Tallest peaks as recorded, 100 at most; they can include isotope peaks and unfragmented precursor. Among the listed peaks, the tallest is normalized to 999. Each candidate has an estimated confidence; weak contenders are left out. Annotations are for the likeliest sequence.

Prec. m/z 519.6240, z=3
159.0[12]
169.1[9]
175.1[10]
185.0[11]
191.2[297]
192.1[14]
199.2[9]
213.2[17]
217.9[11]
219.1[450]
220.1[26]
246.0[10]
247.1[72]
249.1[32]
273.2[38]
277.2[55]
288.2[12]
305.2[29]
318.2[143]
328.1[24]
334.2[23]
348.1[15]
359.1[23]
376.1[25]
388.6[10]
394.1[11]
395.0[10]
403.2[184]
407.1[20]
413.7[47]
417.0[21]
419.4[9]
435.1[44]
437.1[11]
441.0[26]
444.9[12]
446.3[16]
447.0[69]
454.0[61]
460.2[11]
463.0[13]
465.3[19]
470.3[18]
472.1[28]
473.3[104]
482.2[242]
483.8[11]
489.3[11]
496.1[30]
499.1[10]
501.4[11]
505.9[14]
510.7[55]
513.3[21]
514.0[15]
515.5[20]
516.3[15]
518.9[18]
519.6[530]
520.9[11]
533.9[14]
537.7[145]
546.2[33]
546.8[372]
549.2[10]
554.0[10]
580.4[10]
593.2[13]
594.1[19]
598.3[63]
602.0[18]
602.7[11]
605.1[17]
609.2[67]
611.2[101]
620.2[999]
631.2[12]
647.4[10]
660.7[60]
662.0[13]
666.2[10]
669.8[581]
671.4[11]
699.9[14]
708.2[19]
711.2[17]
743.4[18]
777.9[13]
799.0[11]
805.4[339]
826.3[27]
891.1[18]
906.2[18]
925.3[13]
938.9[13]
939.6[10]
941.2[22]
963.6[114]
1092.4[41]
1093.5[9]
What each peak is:
y3	359.1
y4	472.1
y5	609.2
y5++	305.2
y7	805.4
y7++	403.2
y8++	454.0
y9	963.6
y9++	482.2
y10	1092.4
y10++	546.8
y11++	620.2
y12++	669.8
y13+++	496.1
b2	219.1
b3	318.2
y9-H2O++	473.3
y10-H2O++	537.7
y11-H2O++	611.2
a2	191.2
y10 isotope	1093.5
Peptide matches:
1) AFVFEGTPVHLIAR | 0.99
Molecular formula: C74H113N19O18 | Matched intensity: 68% | Cleavages seen: 10 of 13 | Stretches of unproven order: P8-V9, I12-R14

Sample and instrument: Digestion of the proteins employed trypsin. How were the spectra acquired? On Orbitrap Fusion Lumos, using HCD. Fragment m/z values are accurate only to about 0.5.